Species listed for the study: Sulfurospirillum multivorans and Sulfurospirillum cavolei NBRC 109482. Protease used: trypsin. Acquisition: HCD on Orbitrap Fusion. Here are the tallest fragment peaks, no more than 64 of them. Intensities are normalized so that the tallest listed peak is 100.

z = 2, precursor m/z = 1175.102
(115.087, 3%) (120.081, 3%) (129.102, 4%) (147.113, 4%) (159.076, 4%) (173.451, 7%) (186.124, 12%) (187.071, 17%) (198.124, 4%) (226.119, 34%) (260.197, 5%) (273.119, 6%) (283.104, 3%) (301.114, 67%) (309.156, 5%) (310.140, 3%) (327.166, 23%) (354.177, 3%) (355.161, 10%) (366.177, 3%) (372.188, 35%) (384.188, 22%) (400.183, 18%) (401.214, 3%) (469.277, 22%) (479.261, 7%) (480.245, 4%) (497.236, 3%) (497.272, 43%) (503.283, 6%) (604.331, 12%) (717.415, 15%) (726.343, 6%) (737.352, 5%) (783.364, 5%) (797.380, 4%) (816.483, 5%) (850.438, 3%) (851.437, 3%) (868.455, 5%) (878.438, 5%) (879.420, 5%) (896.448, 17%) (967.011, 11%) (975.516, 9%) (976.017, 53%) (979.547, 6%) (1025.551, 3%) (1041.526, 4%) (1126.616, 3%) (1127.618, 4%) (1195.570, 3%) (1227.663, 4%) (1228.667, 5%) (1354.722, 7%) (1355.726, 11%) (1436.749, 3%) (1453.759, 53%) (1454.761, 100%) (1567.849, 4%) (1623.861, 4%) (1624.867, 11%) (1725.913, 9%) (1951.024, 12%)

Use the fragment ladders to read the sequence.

For precursor m/z 1175.102 and charge 2+: neutral mass 2348.189 Da.

Stepping through the y ions from the C-terminus, beginning from water plus a proton (19.018):
y1 147.113: +128.095 = K
y2 260.197: +113.084 = L/I
y4 503.283: +243.086 = maybe D + Q, or E + N, or G + W; order not shown
y5 604.331: +101.048 = T
y6 717.415: +113.084 = L/I
y7 816.483: +99.068 = V
y8 979.547: +163.064 = Y
y9 1126.616: +147.069 = F
y10 1227.663: +101.047 = T
y12 1453.759: +226.096 = maybe E + P; order not shown
y14 1623.861: +170.102 = maybe A + V, or G + L/I; order not shown
Last y ion to MH+: 725.34 = a gap, left open

b series read N-terminus first; origin at a proton (1.007):
b 187.071: +186.064 = maybe W, or A + D, or E + G; order not shown
b 301.114: +114.043 = N
b 400.183: +99.069 = V
b 497.236: +97.053 = P
b 726.343: +229.107 = maybe Q + T; order not shown
b 783.364: +57.021 = G
b 896.448: +113.084 = L/I

What the steps support is (186.064 Da)NVP(229.107 Da)GL(226.096 Da)TFYVLT(243.086 Da)LK; they leave the rest open. Mass does not tell L from I, so L stands for either.

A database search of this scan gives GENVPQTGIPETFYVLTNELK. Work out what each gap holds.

186.064 Da is GE, whose residues add up to 186.064.
229.107 Da is QT, whose residues add up to 229.106.
226.096 Da is PE, whose residues add up to 226.095.
243.086 Da is NE, whose residues add up to 243.086.
The peptide's calculated mass is 2348.190 Da.

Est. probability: 99%
Ion assignments: 120.081 immonium F | 129.102 y1-H2O | 147.113 y1 | 159.076 a2 | 187.071 b2 | 260.197 y2 | 273.119 a3 | 283.104 b3-H2O | 301.114 b3 | 309.156 int. PQT-H2O | 327.166 int. PQT | 372.188 a4 | 384.188 int. PQTG | 400.183 b4 | 497.236 b5 | 497.272 int. PQTGI | 503.283 y4 | 604.331 y5 | 717.415 y6 | 726.343 b7 | 737.352 int. PETFYV | 783.364 b8 | 816.483 y7 | 868.455 a9 | 878.438 b9-H2O | 879.420 b9-NH3 | 896.448 b9 | 967.011 y17-NH3^2+ | 975.516 y17^2+ | 979.547 y8 | 1126.616 y9 | 1127.618 y9 iso1 | 1227.663 y10 | 1228.667 y10 iso1 | 1453.759 y12 | 1623.861 y14